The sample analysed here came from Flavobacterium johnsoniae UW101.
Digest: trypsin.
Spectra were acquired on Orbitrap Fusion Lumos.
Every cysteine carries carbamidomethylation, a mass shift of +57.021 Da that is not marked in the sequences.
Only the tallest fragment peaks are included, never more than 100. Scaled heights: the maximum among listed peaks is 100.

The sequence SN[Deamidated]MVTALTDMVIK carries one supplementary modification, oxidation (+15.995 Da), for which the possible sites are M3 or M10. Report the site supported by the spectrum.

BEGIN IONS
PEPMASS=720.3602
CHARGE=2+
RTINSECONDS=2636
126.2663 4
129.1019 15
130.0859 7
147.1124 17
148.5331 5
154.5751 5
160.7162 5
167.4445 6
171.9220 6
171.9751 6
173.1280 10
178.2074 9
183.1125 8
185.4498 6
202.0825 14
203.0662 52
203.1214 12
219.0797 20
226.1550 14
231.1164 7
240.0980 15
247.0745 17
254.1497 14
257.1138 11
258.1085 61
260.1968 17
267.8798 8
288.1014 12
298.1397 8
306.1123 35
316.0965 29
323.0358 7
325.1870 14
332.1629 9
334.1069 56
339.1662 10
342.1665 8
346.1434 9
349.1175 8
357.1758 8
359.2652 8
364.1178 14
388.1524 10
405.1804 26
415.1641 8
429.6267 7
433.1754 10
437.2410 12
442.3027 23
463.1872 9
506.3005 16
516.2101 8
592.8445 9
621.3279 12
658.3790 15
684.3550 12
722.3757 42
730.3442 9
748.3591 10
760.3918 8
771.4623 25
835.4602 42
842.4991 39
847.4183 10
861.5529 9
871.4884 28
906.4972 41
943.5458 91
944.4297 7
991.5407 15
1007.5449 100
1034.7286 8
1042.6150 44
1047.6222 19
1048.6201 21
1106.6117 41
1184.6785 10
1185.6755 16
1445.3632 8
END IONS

The observation of b3 at 334.1069, y6 at 722.3757 and y9 at 1007.5449 is consistent with M10 and inconsistent with M3. M10 carries the modification: SN[Deamidated]MVTALTDM[Oxidation]VIK.

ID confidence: very strong
Identified fragments: {"y1-H2O": 129.1019, "y1-NH3": 130.0859, "y1": 147.1124, "b2": 203.0662, "y2": 260.1968, "a3": 306.1123, "b3-H2O": 316.0965, "internal MVT": 332.1629, "b3": 334.1069, "internal N[Deamidated]MV": 346.1434, "y3": 359.2652, "internal TDM[Oxidation]": 364.1178, "a4": 405.1804, "b4-H2O": 415.1641, "b4": 433.1754, "y4-CH4SO": 442.3027, "internal TDM[Oxidation]V": 463.1872, "y4": 506.3005, "b5-H2O": 516.2101, "y5": 621.3279, "y6-CH4SO": 658.3790, "y6": 722.3757, "y7-CH4SO": 771.4623, "y7": 835.4602, "y8-CH4SO": 842.4991, "y8": 906.4972, "y9-CH4SO": 943.5458, "y9": 1007.5449, "y10-CH4SO": 1042.6150, "y10": 1106.6117}